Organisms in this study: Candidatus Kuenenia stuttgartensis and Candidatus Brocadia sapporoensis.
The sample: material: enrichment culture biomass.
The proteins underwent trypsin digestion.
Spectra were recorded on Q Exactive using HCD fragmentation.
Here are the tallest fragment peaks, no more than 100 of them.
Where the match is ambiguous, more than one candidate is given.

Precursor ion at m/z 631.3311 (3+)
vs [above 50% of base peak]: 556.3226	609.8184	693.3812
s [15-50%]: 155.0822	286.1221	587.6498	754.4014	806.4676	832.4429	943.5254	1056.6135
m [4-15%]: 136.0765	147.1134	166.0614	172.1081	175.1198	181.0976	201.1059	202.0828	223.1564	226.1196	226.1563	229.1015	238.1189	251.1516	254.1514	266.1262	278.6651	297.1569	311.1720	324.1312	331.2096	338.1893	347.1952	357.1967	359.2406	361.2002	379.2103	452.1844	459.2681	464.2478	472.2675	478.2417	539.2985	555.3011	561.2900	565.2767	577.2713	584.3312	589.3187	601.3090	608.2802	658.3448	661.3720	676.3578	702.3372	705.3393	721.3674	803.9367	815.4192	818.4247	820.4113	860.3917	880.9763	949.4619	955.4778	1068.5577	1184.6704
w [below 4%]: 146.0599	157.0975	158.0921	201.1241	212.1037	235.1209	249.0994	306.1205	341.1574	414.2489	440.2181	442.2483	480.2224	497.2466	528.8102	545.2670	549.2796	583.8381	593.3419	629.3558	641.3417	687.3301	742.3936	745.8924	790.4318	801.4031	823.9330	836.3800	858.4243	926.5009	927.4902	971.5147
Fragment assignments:
mz,ion
331.2096,y3+ +AAR[Methyl]
459.2681,y4+ +Q
556.3226,y5+ +P
278.6651,y5++
693.3812,y6+ +H
347.1952,y6++
806.4676,y7+ +I
943.5254,y8+ +H
472.2675,y8++
1056.6135,y9+ +I
528.8102,y9++
1184.6704,y10+ +Q
661.3720,y11++ +H
754.4014,y13++ +GE
803.9367,y14++ +V
832.4429,y15++ +G
555.3011,y15+++
880.9763,y16++ +P
587.6498,y16+++
229.1015,b2+ +MP
286.1221,b3+ +G
836.3800,b8+
949.4619,b9+ +I
172.1081,y1-NH3+
442.2483,y4-NH3+
539.2985,y5-NH3+
676.3578,y6-NH3+
926.5009,y8-NH3+
584.3312,y10-NH3++
745.8924,y13-NH3++
823.9330,y15-NH3++
201.1059,a2+
155.0822,internal PG
157.0975,internal GV
223.1564,internal IH-CO
226.1196,internal PQ
235.1209,internal HP
251.1516,internal IH
254.1514,internal PGV
266.1262,internal HQ
297.1569,internal PQA
306.1205,internal GEH-H2O
311.1720,internal PGVG
324.1312,internal GEH
379.2103,internal HQI
440.2181,internal PGVGE
Peptide: MPGVGEHQIHIHPQAAR[Methyl]
ID confidence: doubtful, 30%